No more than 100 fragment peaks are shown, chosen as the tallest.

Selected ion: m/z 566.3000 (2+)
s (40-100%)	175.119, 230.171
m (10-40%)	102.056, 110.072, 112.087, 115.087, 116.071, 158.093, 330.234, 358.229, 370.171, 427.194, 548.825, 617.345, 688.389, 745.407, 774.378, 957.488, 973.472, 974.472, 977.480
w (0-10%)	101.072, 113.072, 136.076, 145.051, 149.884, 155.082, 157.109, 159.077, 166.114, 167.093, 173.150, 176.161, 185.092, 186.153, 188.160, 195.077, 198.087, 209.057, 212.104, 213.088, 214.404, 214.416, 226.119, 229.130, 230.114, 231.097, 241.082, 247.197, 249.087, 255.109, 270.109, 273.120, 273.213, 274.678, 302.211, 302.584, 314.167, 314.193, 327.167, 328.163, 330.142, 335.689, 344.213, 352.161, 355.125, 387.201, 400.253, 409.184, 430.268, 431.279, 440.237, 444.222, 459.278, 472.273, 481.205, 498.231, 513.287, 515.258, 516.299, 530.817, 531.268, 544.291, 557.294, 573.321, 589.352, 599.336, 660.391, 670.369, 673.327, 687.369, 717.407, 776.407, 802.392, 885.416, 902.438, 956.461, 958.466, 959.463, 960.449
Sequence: (+229.16)-QTGTAGPDR
Confidence: 0.90
Monoisotopic mass: 1130.5883 Da
Error: -2.5 ppm
Intensity explained: 59%
Cleavages seen: 7 of 8
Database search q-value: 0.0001
Peak labels: 175.119 y1 +R | 387.201 y3 +PD | 444.222 y4 +G | 515.258 y5 +A | 673.327 y7 +GT | 774.378 y8 +T | 358.229 b1 +(+229.16)-Q | 459.278 b2 +T | 516.299 b3 +G | 617.345 b4 +T | 688.389 b5 +A | 745.407 b6 +G | 957.488 b8 +PD | 157.109 y1-H2O | 158.093 y1-NH3 | 273.120 y2-NH3 | 370.171 y3-NH3 | 427.194 y4-NH3 | 498.231 y5-NH3 | 328.163 y7-H2O 2+ | 599.336 b4-H2O | 670.369 b5-H2O | 330.234 a1 | 431.279 a2 | 589.352 a4 | 660.391 a5 | 717.407 a6 | 557.294 prec-H2O 2+ | 155.082 internal GP | 159.077 internal TG | 185.092 internal PD-CO | 212.104 internal GTA-H2O | 213.088 internal PD | 226.119 internal AGP | 230.114 internal GTA | 270.109 internal GPD | 327.167 internal TAGP | 101.072 imm Q | 112.087 imm R-NH3 | 230.171 whole tag

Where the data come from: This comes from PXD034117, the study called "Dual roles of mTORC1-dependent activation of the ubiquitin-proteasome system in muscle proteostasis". Taxon: Mus musculus. Experimental condition: material: skeletal muscle. The sample was digested using trypsin. MS/MS acquired on Q Exactive HF.